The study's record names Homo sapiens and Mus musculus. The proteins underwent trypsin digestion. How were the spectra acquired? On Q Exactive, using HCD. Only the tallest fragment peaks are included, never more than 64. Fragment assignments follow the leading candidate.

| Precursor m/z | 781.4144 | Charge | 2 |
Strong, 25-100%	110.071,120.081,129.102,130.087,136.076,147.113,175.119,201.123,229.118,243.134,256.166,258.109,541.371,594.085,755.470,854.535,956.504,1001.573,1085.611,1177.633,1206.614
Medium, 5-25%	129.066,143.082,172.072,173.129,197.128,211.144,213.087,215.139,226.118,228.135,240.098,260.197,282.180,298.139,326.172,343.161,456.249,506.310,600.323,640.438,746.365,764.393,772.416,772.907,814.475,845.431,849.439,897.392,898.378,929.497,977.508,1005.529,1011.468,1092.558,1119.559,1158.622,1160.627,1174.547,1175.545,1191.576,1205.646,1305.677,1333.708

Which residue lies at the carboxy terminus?
Residue: lysine (K).

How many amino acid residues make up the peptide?
15 residues long.

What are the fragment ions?
y1 (147.11) | y2 (260.20) | y5 (541.37) | y6 (640.44) | y7 (755.47) | y8 (854.54) | y9 (1001.57) | y13 (1333.71) | b2 (229.12) | y1-H2O (129.10) | y1-NH3 (130.09) | b3-H2O (298.14) | a2 (201.12) | int(PAL) (282.18)

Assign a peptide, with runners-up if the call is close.
DLSSGTM[+15.9949]VDVPALIK (prob. 99%)

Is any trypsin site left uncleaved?
It has none.

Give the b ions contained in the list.
b2.

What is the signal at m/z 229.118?
m/z 229.118 is labelled b2, which refers to the first 2 residues (DL), charge 1+.